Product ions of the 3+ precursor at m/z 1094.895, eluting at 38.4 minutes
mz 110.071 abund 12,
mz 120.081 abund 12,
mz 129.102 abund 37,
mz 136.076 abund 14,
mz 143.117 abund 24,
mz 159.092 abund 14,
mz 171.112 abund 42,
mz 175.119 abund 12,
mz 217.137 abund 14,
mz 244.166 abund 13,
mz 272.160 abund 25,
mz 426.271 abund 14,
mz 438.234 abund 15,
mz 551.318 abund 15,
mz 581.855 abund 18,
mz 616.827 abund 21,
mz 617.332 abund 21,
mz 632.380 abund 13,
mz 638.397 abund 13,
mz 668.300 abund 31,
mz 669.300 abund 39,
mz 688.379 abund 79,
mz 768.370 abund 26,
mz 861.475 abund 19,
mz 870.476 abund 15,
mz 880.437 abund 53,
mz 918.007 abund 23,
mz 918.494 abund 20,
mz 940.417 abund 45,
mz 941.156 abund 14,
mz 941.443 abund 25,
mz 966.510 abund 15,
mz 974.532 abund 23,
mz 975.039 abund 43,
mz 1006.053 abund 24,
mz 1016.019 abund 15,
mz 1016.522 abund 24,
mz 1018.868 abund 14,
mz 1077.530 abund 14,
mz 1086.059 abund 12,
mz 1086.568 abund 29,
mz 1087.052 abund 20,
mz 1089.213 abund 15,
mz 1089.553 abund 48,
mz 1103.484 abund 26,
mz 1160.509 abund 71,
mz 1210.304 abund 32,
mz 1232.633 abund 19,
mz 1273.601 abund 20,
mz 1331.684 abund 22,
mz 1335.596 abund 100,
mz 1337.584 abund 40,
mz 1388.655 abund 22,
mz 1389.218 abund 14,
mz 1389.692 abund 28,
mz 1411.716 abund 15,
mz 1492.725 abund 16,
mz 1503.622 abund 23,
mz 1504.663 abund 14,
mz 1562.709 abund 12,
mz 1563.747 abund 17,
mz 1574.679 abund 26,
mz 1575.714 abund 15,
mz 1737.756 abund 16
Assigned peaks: 120.081 (immonium F) | 136.076 (immonium Y) | 175.119 (y1) | 616.827 (b11^2) | 617.332 (b5) | 668.300 (y12^2) | 688.379 (b6) | 880.437 (y7) | 918.007 (b16^2) | 974.532 (b17^2) | 975.039 (b17^2+i) | 1089.213 (precursor-17^3) | 1089.553 (precursor-17^3+i) | 1232.633 (b11) | 1335.596 (y12) | 1562.709 (y14)
Possible sequences:
1. AFRELAPFGKDIYLVNLPAGDDPDSFMKR 0.90
Modifications: none; Monoisotopic mass: 3281.6543 Da; Bond coverage: 8 of 28; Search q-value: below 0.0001; Source protein: DNA primase (dnaG, B2UM01); Protein's organism: Akkermansia muciniphila; Neutral mass: 3281.663 Da

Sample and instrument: Organism(s): Akkermansia muciniphila ATCC BAA-835. Sample conditions: strain: MucT (ATCC BAA-835); material: cells; medium: basal medium; treatment: vehicle control; time: 21 h. The digestion used trypsin. Fragmentation: HCD; instrument: Orbitrap Exploris 480.